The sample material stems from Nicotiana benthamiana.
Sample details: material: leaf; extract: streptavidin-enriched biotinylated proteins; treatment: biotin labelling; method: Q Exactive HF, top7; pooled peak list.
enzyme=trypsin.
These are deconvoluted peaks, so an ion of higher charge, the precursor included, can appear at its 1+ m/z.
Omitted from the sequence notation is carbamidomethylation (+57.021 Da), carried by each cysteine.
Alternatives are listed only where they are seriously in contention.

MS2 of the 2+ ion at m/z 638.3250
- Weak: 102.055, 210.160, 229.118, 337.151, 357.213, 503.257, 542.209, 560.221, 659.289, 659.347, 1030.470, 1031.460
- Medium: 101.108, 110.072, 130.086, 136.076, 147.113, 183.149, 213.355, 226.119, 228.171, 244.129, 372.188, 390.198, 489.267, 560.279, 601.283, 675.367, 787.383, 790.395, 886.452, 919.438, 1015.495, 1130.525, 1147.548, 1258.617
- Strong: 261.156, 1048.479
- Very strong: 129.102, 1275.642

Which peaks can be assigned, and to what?
147.113 → y(1) +K
261.156 → y(2) +N
390.198 → y(3) +E
489.267 → y(4) +V
675.367 → y(6) +SV
790.395 → y(7) +D
919.438 → y(8) +E
1048.479 → y(9) +E
1147.548 → y(10) +V
228.171 → b(2) +KV
357.213 → b(3) +E
601.283 → b(5) +ED
787.383 → b(7) +SV
886.452 → b(8) +V
1015.495 → b(9) +E
129.102 → y(1)-H2O
130.086 → y(1)-NH3
244.129 → y(2)-NH3
372.188 → y(3)-H2O
1030.470 → y(9)-H2O
1031.460 → y(9)-NH3
1130.525 → y(10)-NH3
210.160 → b(2)-H2O
101.108 → a(1)
1275.642 → parent
229.118 → internal VE
102.055 → immonium E

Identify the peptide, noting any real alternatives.
KVEEDSVVENK (secure)

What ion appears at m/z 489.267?
The peak at m/z 489.267 is the ion y(4), which here means the last 4 residues (VENK), charge 1+.

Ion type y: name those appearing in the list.
y1, y2, y3, y4, y6, y7, y8, y9 and y10.

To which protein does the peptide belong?
Inositol hexakisphosphate and diphosphoinositol-pentakisphosphate kinase (LOC104242605, A0A1U7XVE5, Nicotiana sylvestris), residues 35 to 45.